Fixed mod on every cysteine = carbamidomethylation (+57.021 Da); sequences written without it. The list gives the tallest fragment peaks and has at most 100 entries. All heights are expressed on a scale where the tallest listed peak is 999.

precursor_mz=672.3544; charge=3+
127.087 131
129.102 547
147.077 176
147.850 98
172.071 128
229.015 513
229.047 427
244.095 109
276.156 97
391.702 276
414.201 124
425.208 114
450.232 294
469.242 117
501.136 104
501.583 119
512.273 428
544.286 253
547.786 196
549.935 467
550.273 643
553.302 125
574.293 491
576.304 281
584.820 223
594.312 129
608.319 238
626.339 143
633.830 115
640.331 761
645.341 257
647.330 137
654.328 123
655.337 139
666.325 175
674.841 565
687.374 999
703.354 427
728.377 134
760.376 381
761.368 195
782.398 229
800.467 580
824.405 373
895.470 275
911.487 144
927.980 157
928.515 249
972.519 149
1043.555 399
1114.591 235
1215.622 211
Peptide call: KGKTEQQTADQLLARADAA, 90%
Elemental formula: C83H143N27O31
Theoretical neutral mass: 2014.0443 Da
Mass error: -1.5 ppm
Matched intensity: 28%
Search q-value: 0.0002
Source protein: Laminin subunit gamma-1 (LAMC1, P11047)
Protein's organism: Homo sapiens
Neutral mass: 2014.041 Da
Stretches of unproven order: K1-Q7, A14-D17
Annotation: 574.293 (y6) | 608.319 (y12^2+) | 655.337 (b6-17) | 687.374 (y7) | 800.467 (y8) | 911.487 (y9-17) | 927.980 (b17^2+) | 928.515 (y9) | 972.519 (b9) | 1043.555 (y10) | 1114.591 (y11) | 1215.622 (y12)

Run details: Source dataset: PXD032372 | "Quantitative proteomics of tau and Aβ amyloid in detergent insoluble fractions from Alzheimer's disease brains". Sample from Homo sapiens. Conditions of this sample: material: frontal cortex; clinical group: Alzheimer's disease. Enzyme used for proteolysis: Lys-N. MS2 spectra: HCD, acquired on Orbitrap Eclipse.